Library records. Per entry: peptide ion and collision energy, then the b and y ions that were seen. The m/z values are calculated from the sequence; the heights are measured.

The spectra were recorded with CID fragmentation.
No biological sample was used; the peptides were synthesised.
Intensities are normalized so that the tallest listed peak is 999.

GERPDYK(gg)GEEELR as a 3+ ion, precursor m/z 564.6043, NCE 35
175.119	40	y1
187.071	20	b2
278.130	40	b5^2
288.203	160	y2
343.172	130	b3
359.661	20	b6^2
417.246	310	y3
480.730	819	b7^2
487.749	180	y7^2
509.241	100	b8^2
546.288	490	y4
555.252	280	b5
573.762	50	b9^2
638.284	60	b10^2
675.331	280	y5
702.805	110	b11^2
718.315	220	b6
732.352	999	y6
753.371	70	y11^2
759.347	80	b12^2
960.453	30	b7
974.490	10	y7

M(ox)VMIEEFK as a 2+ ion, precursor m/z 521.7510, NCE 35
247.111	241	b2
276.637	172	y4^2
294.181	482	y2
378.152	620	b3
423.224	241	y3
491.236	413	b4
552.266	413	y4
620.278	172	b5
665.350	999	y5
749.321	413	b6
796.391	827	y6
895.459	172	y7
896.389	241	b7

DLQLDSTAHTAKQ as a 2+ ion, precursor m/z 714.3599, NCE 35
229.118	120	b2
275.171	170	y2
346.208	130	y3
357.177	490	b3
447.256	280	y4
470.261	210	b4
491.235	30	b9^2
536.275	70	y10^2
541.759	40	b10^2
577.278	20	b11^2
584.315	490	y5
585.288	280	b5
600.304	400	y11^2
641.325	200	b12^2
655.352	300	y6
656.846	470	y12^2
672.320	90	b6
756.400	210	y7
773.368	50	b7
843.432	769	y8
844.405	330	b8
958.459	999	y9
981.464	410	b9
1071.543	739	y10
1082.511	230	b10
1153.548	659	b11
1199.601	60	y11
1281.643	360	b12

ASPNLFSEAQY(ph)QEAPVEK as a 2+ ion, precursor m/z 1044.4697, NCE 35
370.172	10	b4
375.224	20	y3
472.277	480	y4
483.256	50	b5
543.314	110	y5
630.325	70	b6
672.356	90	y6
686.295	30	y11^2
729.811	40	y12^2
800.415	150	y7
803.345	50	y13^2
846.399	60	b8
859.887	70	y14^2
917.436	70	b9
965.435	999	y16^2
1008.951	120	y17^2
1171.503	110	y9
1242.540	320	y10
1288.525	80	b11
1371.583	60	y11
1416.583	60	b12
1458.615	509	y12
1545.626	120	b13
1605.683	170	y13
1616.663	450	b14
1713.716	20	b15
1718.767	40	y14
1812.784	20	b16
1832.810	10	y15

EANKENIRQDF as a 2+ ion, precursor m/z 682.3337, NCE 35
281.113	10	y2
315.130	20	b3
400.201	40	b7^2
409.172	30	y3
443.225	30	b4
461.225	10	y7^2
478.251	20	b8^2
525.272	130	y8^2
542.281	90	b9^2
565.273	300	y4
572.267	60	b5
582.294	330	y9^2
599.794	999	b10^2
617.812	190	y10^2
792.400	290	y6
799.394	60	b7
921.442	440	y7
955.496	70	b8
1049.537	60	y8
1163.580	30	y9

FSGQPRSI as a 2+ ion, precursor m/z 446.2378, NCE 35
219.134	10	y2
235.108	290	b2
292.129	30	b3
329.188	10	y6^2
372.704	20	y7^2
375.235	20	y3
380.690	30	b7^2
420.188	450	b4
472.288	999	y4
600.346	60	y5
657.368	500	y6
673.342	20	b6
744.400	110	y7

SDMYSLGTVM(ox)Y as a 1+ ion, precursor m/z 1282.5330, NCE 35
584.202	33	b5
586.254	166	y5
697.286	500	b6
699.338	466	y6
754.308	200	b7
786.370	33	y7
855.355	333	b8
954.424	999	b9
1101.459	633	b10

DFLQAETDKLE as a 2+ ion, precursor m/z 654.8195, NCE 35
261.145	180	y2
263.103	150	b2
376.187	170	b3
389.239	100	y3
467.230	30	y8^2
504.266	250	y4
523.772	190	y9^2
524.751	230	b9^2
575.282	210	b5
581.293	619	b10^2
597.306	20	y10^2
605.314	250	y5
704.325	270	b6
734.357	280	y6
805.373	539	b7
920.400	170	b8
933.452	240	y8
1046.536	90	y9
1048.495	819	b9
1161.579	999	b10

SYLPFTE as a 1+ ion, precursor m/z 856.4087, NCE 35
249.108	20	y2
493.229	999	y4
606.313	120	y5
608.308	60	b5
709.356	190	b6